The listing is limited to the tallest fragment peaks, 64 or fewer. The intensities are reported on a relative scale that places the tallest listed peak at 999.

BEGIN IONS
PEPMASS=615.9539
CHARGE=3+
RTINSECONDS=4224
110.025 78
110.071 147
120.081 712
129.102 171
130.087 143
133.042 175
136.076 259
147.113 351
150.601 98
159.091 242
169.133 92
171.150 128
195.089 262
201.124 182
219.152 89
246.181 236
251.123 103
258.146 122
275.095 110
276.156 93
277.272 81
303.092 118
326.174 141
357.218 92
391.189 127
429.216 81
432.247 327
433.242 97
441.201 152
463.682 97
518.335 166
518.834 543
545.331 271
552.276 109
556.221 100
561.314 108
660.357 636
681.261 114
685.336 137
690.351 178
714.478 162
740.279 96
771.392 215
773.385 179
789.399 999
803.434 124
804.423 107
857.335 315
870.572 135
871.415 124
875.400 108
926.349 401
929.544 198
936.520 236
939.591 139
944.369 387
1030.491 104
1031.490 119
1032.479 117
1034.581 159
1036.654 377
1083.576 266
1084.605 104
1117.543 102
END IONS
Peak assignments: 147.113: y1 +K; 246.181: y2 +V; 432.247: y4 +GE; 545.331: y5 +L; 660.357: y6 +D; 789.399: y7 +E; 857.335: b7; 944.369: b8 +S; 129.102: y1-H2O; 130.087: y1-NH3; 357.218: y3-H2O; 771.392: y7-H2O; 926.349: b8-H2O; 326.174: int. PEV; 441.201: int. PEVD; 159.091: imm W
Match: WPEVDDDSIEDLGEVK (confidence 0.99)
Molecular formula: C80H120N18O32 | Error: +4.5 ppm | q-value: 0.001 | Organism: Mus musculus

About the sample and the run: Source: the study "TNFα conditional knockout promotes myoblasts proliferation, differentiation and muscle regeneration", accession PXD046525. Organism of origin: Mus musculus. Sample details: material: primary myoblasts; genotype: floxed control (Tnf flox); time: 2 days differentiation; extract: nuclear protein fraction. Digestion was done with trypsin. Acquisition details: instrument Orbitrap Exploris 480, fragmentation HCD.